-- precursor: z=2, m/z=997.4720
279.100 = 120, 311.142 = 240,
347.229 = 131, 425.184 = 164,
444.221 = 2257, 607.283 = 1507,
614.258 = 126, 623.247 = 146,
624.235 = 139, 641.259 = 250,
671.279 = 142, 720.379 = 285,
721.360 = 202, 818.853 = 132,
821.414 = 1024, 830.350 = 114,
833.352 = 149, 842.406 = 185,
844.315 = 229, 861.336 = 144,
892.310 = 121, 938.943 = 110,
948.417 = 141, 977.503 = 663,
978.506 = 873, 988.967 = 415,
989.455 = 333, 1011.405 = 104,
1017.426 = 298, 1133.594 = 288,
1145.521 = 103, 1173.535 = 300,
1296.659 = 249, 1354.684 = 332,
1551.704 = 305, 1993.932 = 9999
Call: FYNSEGYGVGVTLYPN(+0.98)GR [95%]
Formula: C91H128N22O29
Calculated mass: 1992.9218 Da
Intensity explained: 85%
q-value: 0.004
From protein: Meprin A subunit alpha (Mep1a, P28825)
Residues: 458-475
Residues the ladder does not order: F1-Y2, S4-E5, G8-V9, G10-V11, P15-R18
Identified fragments:
  444.221 y4
  607.283 y5
  720.379 y6
  821.414 y7
  977.503 y9
  1133.594 y11
  1296.659 y12
  842.406 y16^2+
  311.142 b2
  425.184 b3
  641.259 b5
  861.336 b7
  1017.426 b9
  1173.535 b11
  623.247 b5-H2O
  624.235 b5-NH3
  844.315 b7-NH3
  833.352 a7
  1145.521 a11
  988.967 precursor-NH3^2+
  1993.932 precursor

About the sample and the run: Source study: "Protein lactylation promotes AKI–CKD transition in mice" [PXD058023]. Origin (species): Mus musculus. The sample: material: kidney. Proteins were cut into peptides with trypsin. The instrument was timsTOF Pro. Fragment m/z values are singly charged equivalents where a charge could be assigned, and as recorded otherwise.